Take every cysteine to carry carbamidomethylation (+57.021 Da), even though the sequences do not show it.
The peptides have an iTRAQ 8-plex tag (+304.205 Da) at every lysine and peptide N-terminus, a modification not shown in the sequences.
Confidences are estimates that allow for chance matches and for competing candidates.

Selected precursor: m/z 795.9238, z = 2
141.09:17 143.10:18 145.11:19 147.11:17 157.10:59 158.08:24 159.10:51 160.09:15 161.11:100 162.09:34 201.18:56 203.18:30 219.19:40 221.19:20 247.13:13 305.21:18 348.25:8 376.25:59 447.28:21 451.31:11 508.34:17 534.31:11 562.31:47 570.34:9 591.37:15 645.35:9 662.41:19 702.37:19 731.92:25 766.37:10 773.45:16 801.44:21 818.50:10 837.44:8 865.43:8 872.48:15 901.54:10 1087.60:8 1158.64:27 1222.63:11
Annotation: y1 +K at 451.31, y2 +G at 508.34, b1 +A at 376.25, b2 +A at 447.28, b3 +D at 562.31, b5 +M(+15.99)G at 766.37, b6 +V at 865.43, y3-CH4SO at 591.37, y4-CH4SO at 662.41, y6-CH4SO at 818.50, b4-CH4SO at 645.35, b5-CH4SO at 702.37, b6-CH4SO at 801.44, a1 at 348.25, a3 at 534.31, a6 at 837.44, intact tag at 305.21
Match: AADM(+15.99)GVAM(+15.99)GK
Confidence: 0.99
Other candidates: none
Monoisotopic mass: 1589.8367 Da; Precursor error: -2.3 ppm; Bond coverage: 7 of 9; Organism: Phaeodactylum tricornutum; Precursor neutral mass: 1589.833 Da

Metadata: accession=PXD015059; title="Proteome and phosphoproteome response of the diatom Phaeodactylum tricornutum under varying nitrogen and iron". The sample was sourced from Phaeodactylum tricornutum. Digested with trypsin. Spectra from LTQ Orbitrap Velos.